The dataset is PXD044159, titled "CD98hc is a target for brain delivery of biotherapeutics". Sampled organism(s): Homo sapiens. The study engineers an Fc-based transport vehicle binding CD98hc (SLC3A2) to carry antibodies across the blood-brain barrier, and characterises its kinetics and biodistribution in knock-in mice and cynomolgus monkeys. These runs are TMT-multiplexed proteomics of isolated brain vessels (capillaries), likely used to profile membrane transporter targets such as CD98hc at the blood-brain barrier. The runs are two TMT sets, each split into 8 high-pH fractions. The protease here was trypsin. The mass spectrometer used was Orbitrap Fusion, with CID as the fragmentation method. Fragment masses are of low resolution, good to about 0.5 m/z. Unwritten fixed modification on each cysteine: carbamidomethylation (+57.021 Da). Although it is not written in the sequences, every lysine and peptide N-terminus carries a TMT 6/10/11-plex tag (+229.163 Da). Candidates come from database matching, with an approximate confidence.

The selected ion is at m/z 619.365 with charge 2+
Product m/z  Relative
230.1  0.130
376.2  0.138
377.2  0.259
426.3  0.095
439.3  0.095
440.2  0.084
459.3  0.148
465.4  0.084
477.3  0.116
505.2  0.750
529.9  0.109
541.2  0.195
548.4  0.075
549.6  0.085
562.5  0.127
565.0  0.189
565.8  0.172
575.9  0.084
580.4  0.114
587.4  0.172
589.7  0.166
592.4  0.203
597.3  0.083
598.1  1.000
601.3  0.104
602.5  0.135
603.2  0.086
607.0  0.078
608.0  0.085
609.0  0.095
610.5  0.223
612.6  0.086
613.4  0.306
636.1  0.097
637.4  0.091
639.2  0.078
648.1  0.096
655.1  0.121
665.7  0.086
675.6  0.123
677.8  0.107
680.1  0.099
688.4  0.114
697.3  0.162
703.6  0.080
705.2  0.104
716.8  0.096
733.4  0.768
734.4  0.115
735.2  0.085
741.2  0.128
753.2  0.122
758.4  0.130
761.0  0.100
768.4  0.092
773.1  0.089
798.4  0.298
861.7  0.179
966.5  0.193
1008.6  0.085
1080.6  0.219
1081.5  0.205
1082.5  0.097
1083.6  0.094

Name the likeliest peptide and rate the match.
FQPPVPAPR
Confidence in the match: 0.98

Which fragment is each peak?
733.4 y7 | 505.2 b2 | 798.4 b5 | 377.2 b1 | 610.5 parent-H2O^2+ | 966.5 b7 | 477.3 a2 | 734.4 y7 M+1 | 440.2 y4

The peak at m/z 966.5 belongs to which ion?
The peak at m/z 966.5 is b7: the first 7 residues (FQPPVPA), charge 1+.

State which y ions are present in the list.
y4 and y7.

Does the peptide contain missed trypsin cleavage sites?
No missed sites.

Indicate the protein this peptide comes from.
Pleckstrin homology-like domain family B member 1 (PHLDB1, Q86UU1), residues 384 to 392.